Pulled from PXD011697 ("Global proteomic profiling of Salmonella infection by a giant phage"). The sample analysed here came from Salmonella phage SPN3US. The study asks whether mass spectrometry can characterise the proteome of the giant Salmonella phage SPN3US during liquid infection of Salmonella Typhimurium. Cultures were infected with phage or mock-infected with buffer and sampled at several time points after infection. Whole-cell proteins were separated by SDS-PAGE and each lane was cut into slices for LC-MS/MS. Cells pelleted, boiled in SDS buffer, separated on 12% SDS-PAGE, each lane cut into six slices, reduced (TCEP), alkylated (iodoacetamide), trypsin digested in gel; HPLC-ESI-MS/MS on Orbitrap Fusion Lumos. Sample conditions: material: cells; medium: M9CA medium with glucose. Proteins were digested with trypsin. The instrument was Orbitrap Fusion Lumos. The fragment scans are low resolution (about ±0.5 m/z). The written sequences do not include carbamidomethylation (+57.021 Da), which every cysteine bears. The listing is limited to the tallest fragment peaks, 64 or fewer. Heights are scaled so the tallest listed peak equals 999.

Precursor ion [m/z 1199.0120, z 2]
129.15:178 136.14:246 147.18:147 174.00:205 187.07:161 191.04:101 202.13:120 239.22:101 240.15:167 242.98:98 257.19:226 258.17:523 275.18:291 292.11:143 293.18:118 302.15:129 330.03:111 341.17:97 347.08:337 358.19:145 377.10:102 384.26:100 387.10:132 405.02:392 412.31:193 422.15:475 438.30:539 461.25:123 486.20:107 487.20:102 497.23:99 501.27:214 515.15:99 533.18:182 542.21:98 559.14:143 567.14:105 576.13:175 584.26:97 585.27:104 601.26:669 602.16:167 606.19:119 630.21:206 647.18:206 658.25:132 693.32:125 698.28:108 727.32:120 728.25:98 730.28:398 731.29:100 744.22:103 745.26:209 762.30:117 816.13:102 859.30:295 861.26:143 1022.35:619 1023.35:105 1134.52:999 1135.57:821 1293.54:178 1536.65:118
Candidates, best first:
1. GEW(+31.99)QNDVGDASAIYEEYYQK: probable
Formula: C105H145N25O40; Explained intensity: 46%; Backbone bonds with an ion: 14 of 19; Residues whose order the peaks leave open: G1-E2, G8-A10, S11-I13
Fragment matches: 136.14 -> imm Y, 147.18 -> y1, 187.07 -> b2, 257.19 -> y2-H2O, 275.18 -> y2, 377.10 -> a3, 387.10 -> b3-H2O, 405.02 -> b3, 438.30 -> y3, 515.15 -> b4-H2O, 533.18 -> b4, 584.26 -> y4-NH3, 601.26 -> y4, 602.16 -> y4 iso1, 630.21 -> b5-NH3, 647.18 -> b5, 730.28 -> y5, 731.29 -> y5 iso1, 744.22 -> b6-H2O, 745.26 -> b6-NH3, 762.30 -> b6, 859.30 -> y6, 861.26 -> b7, 1022.35 -> y7, 1023.35 -> y7 iso1, 1293.54 -> y10, 1536.65 -> y13